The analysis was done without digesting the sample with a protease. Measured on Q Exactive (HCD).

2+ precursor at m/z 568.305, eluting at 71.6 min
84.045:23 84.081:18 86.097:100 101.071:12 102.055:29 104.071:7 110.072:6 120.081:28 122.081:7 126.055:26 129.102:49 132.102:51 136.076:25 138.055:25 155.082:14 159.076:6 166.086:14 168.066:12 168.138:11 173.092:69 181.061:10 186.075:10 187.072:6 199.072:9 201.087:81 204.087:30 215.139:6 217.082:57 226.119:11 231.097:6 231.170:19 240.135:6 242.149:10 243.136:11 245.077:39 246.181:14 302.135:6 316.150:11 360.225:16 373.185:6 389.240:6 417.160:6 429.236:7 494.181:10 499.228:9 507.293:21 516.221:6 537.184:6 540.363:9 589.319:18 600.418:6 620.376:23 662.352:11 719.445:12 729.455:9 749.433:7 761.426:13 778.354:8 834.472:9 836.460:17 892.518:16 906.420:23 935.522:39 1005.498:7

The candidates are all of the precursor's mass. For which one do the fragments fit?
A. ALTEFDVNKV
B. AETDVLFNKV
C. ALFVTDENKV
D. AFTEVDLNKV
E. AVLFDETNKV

B
Matching b and y ions: 2 for A, 10 for B, 2 for C, 2 for D and 2 for E.

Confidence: 0.99
Assigned peaks: 246.18: y2; 360.23: y3; 507.29: y4; 620.38: y5; 719.45: y6; 834.47: y7; 935.52: y8; 201.09: b2; 302.14: b3; 417.16: b4; 173.09: a2; 316.15: internal-TDV; 429.24: internal-TDVL; 84.05: imm. E-H2O; 84.08: imm. K-NH3; 86.10: imm. L/I; 102.06: imm. E; 120.08: imm. F
Probably mixed in: DEYEKLQVL, 2+, precursor 568.80. Ions: 132.10: y1; 231.17: y2; 245.08: b2; 537.18: b4; 729.46: y6; 892.52: y7; 906.42: b7